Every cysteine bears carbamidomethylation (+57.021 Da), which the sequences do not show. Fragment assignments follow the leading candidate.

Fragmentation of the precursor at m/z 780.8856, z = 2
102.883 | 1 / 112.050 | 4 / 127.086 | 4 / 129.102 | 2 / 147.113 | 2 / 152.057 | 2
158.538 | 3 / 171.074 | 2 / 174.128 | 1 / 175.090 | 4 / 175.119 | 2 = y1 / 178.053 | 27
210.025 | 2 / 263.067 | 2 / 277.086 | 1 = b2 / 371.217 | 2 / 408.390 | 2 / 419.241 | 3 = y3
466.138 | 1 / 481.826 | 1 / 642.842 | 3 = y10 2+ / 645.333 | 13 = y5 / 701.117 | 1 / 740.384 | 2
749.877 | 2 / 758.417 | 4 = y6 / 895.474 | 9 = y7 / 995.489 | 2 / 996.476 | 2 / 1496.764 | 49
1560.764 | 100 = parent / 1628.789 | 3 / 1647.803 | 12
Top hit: M[Oxidation]ENFKHLPEPFR
Match confidence: 90%
Other contenders: none close
Chemical formula: C71H105N19O19S; Monoisotopic mass: 1559.7555 Da; Precursor mass error: +0.7 ppm; Intensity explained: 50%; Backbone bonds with an ion: 6 of 11; Protein: Tryptophanase (tnaA, Q8XB34); Protein positions: 1-12; Species: Escherichia coli; Measured neutral mass: 1559.757 Da

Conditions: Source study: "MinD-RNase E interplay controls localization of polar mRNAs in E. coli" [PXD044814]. The sample was obtained from Escherichia coli. The sample: strain: chi1488 (minicell-producing); material: minicells (cell poles); extract: anti-GFP pull-down of MS2-GFP-bound RNA, on-bead tryptic digest. Cleaved with trypsin. Instrument used: Q Exactive Plus. Note that fragments of known charge are reported as if singly charged.